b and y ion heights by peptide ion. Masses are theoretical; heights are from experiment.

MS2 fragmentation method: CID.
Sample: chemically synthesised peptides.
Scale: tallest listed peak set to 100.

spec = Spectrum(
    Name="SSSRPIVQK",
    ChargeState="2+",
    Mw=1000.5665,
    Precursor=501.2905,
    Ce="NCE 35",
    msms=[
    (147.11, 12.78, "y1"),
    (175.07, 3.02, "b2"),
    (244.17, 5.54, "y4++"),
    (258.13, 37.67, "b5++"),
    (262.10, 5.52, "b3"),
    (275.17, 17.52, "y2"),
    (292.69, 1.91, "y5++"),
    (364.21, 14.48, "b7++"),
    (370.74, 10.87, "y6++"),
    (374.24, 14.26, "y3"),
    (414.26, 21.22, "y7++"),
    (418.20, 20.02, "b4"),
    (428.24, 33.11, "b8++"),
    (457.77, 17.70, "y8++"),
    (487.32, 23.01, "y4"),
    (515.26, 4.69, "b5"),
    (584.38, 22.84, "y5"),
    (628.34, 40.94, "b6"),
    (727.41, 100.00, "b7"),
    (740.48, 13.00, "y6"),
    (827.51, 12.46, "y7"),
    (855.47, 97.17, "b8")
]
)

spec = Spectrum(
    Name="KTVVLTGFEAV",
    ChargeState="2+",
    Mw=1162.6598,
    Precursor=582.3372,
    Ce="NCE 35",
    msms=[
    (189.12, 13.33, "y2"),
    (230.15, 2.24, "b2"),
    (271.19, 0.28, "b5++"),
    (318.17, 7.09, "y3"),
    (321.71, 0.24, "b6++"),
    (329.22, 10.85, "b3"),
    (350.22, 0.82, "b7++"),
    (423.76, 3.23, "b8++"),
    (428.29, 50.44, "b4"),
    (465.23, 11.22, "y4"),
    (488.28, 22.05, "b9++"),
    (522.26, 22.90, "y5"),
    (523.80, 100.00, "b10++"),
    (541.37, 82.32, "b5"),
    (623.30, 61.28, "y6"),
    (642.42, 55.47, "b6"),
    (699.44, 9.61, "b7"),
    (736.39, 50.05, "y7"),
    (835.46, 18.55, "y8"),
    (846.51, 34.16, "b8"),
    (934.52, 7.37, "y9"),
    (975.55, 75.68, "b9"),
    (1035.57, 0.58, "y10"),
    (1046.59, 58.35, "b10")
]
)

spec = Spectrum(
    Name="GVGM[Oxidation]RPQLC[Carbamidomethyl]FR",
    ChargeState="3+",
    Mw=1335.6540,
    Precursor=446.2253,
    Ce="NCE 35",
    msms=[
    (157.10, 3.53, "b2"),
    (175.12, 0.39, "y1"),
    (214.12, 0.32, "b3"),
    (241.61, 0.02, "y3++"),
    (259.13, 0.21, "b5++"),
    (298.15, 0.20, "y4++"),
    (307.66, 0.07, "b6++"),
    (322.19, 0.23, "y2"),
    (361.15, 0.60, "b4"),
    (362.18, 0.08, "y5++"),
    (371.69, 0.40, "b7++"),
    (410.71, 1.06, "y6++"),
    (428.23, 2.64, "b8++"),
    (482.22, 0.42, "y3"),
    (488.76, 1.08, "y7++"),
    (508.24, 0.31, "b9++"),
    (517.26, 0.34, "b5"),
    (562.28, 2.85, "y8++"),
    (581.78, 0.41, "b10++"),
    (590.79, 100.00, "y9++"),
    (595.30, 0.86, "y4"),
    (614.31, 0.10, "b6"),
    (640.32, 0.11, "y10++"),
    (723.36, 0.06, "y5"),
    (742.37, 0.01, "b7"),
    (820.41, 0.08, "y6"),
    (855.45, 0.03, "b8")
]
)

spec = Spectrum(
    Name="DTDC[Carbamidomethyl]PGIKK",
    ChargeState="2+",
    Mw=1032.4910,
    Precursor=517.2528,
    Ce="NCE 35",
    msms=[
    (147.11, 0.96, "y1"),
    (217.08, 14.04, "b2"),
    (275.21, 10.49, "y2"),
    (332.11, 13.72, "b3"),
    (351.70, 24.30, "y6++"),
    (388.29, 3.76, "y3"),
    (409.22, 20.45, "y7++"),
    (444.20, 2.75, "b8++"),
    (445.31, 13.46, "y4"),
    (459.74, 100.00, "y8++"),
    (492.14, 5.98, "b4"),
    (542.37, 44.60, "y5"),
    (646.21, 6.22, "b6"),
    (702.40, 63.48, "y6"),
    (759.30, 18.53, "b7"),
    (817.42, 48.17, "y7"),
    (887.39, 3.83, "b8")
]
)

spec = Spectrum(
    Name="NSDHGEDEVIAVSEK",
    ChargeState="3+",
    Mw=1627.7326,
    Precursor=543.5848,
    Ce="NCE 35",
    msms=[
    (202.08, 1.24, "b2"),
    (231.63, 0.20, "y4++"),
    (256.10, 0.06, "b5++"),
    (267.15, 1.27, "y5++"),
    (276.16, 2.11, "y2"),
    (317.11, 0.23, "b3"),
    (323.69, 23.72, "y6++"),
    (363.19, 21.84, "y3"),
    (373.23, 10.17, "y7++"),
    (378.13, 3.29, "b7++"),
    (437.75, 0.86, "y8++"),
    (442.65, 14.43, "b8++"),
    (454.17, 0.59, "b4"),
    (462.26, 48.44, "y4"),
    (492.19, 71.53, "b9++"),
    (495.26, 1.72, "y9++"),
    (511.19, 1.63, "b5"),
    (533.29, 88.28, "y5"),
    (548.73, 6.29, "b10++"),
    (584.25, 55.08, "b11++"),
    (588.29, 0.29, "y11++"),
    (633.78, 23.52, "b12++"),
    (640.23, 2.72, "b6"),
    (646.38, 100.00, "y6"),
    (677.30, 8.12, "b13++"),
    (714.34, 3.41, "y13++"),
    (741.82, 1.72, "b14++"),
    (745.45, 10.42, "y7"),
    (755.26, 2.33, "b7"),
    (757.85, 3.66, "y14++"),
    (874.49, 0.97, "y8"),
    (884.30, 29.22, "b8"),
    (983.37, 45.90, "b9"),
    (989.51, 0.30, "y9"),
    (1096.45, 1.00, "b10"),
    (1167.49, 0.97, "b11")
]
)

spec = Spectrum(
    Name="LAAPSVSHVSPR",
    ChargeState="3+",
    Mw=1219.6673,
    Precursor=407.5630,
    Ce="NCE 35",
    msms=[
    (136.59, 0.02, "y2++"),
    (175.12, 0.04, "y1"),
    (180.11, 0.01, "y3++"),
    (185.13, 14.11, "b2"),
    (256.17, 6.16, "b3"),
    (272.17, 0.16, "y2"),
    (298.17, 0.25, "y5++"),
    (341.69, 0.34, "y6++"),
    (353.22, 0.13, "b4"),
    (359.20, 0.99, "y3"),
    (382.21, 0.31, "b8++"),
    (391.22, 0.34, "y7++"),
    (431.74, 0.31, "b9++"),
    (434.74, 1.84, "y8++"),
    (440.25, 0.11, "b5"),
    (458.27, 0.59, "y4"),
    (483.26, 50.93, "y9++"),
    (518.78, 100.00, "y10++"),
    (523.79, 0.08, "b11++"),
    (539.32, 0.09, "b6"),
    (554.30, 24.71, "y11++"),
    (595.33, 0.23, "y5"),
    (626.35, 0.03, "b7"),
    (682.36, 0.49, "y6"),
    (763.41, 0.01, "b8"),
    (781.43, 0.09, "y7"),
    (862.48, 0.01, "b9"),
    (868.46, 0.13, "y8"),
    (965.52, 0.06, "y9")
]
)

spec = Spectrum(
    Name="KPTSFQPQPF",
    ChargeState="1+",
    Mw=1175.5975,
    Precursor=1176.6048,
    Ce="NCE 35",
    msms=[
    (327.20, 0.08, "b3"),
    (391.20, 0.60, "y3"),
    (414.23, 1.10, "b4"),
    (488.25, 13.95, "y4"),
    (561.30, 17.96, "b5"),
    (616.31, 4.73, "y5"),
    (689.36, 100.00, "b6"),
    (763.38, 0.74, "y6"),
    (786.41, 14.00, "b7"),
    (850.41, 3.53, "y7"),
    (914.47, 91.41, "b8"),
    (951.46, 9.26, "y8"),
    (1011.53, 11.11, "b9"),
    (1048.51, 13.99, "y9")
]
)

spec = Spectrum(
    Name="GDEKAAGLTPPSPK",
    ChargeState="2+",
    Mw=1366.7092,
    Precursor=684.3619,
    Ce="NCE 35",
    msms=[
    (244.17, 5.61, "y2"),
    (302.10, 1.37, "b3"),
    (315.15, 0.30, "b7++"),
    (331.20, 2.13, "y3"),
    (370.22, 0.27, "y7++"),
    (422.21, 0.40, "b9++"),
    (428.25, 2.73, "y4"),
    (430.19, 4.14, "b4"),
    (434.25, 0.05, "y9++"),
    (470.74, 0.29, "b10++"),
    (501.23, 17.10, "b5"),
    (519.27, 0.20, "b11++"),
    (525.30, 73.83, "y5"),
    (533.82, 17.18, "y11++"),
    (572.27, 18.32, "b6"),
    (598.34, 100.00, "y12++"),
    (611.31, 1.60, "b13++"),
    (626.35, 33.69, "y6"),
    (629.29, 4.71, "b7"),
    (655.85, 1.39, "y13++"),
    (739.43, 7.01, "y7"),
    (742.37, 18.41, "b8"),
    (796.46, 46.14, "y8"),
    (843.42, 37.50, "b9"),
    (867.49, 54.00, "y9"),
    (938.53, 53.12, "y10"),
    (940.47, 2.36, "b10"),
    (1037.53, 1.19, "b11"),
    (1066.63, 2.07, "y11"),
    (1124.56, 9.31, "b12"),
    (1195.67, 0.18, "y12"),
    (1221.61, 0.59, "b13")
]
)